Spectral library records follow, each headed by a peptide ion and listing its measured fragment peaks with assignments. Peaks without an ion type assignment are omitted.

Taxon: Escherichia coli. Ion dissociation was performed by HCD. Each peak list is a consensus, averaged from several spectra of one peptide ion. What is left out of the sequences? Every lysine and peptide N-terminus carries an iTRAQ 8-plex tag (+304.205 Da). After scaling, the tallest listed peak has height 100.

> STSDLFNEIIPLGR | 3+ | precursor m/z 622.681
102.056	25	Imm-E
175.121	34	y1+
183.151	26	int(IP-CO)
211.146	20	int(IP)
221.645	10	y4++
226.085	15	int(NE-H2O)
244.094	21	int(NE)
262.121	12	int(FN)
305.212	22	tag ion
392.246	14	b1+
425.254	23	y4-NH3+
442.282	89	y4+
555.367	45	y5+
668.453	31	y6+
695.355	100	b4+
797.497	15	y7+
911.538	20	y8+
955.511	14	b6+
Posterior probability: 99%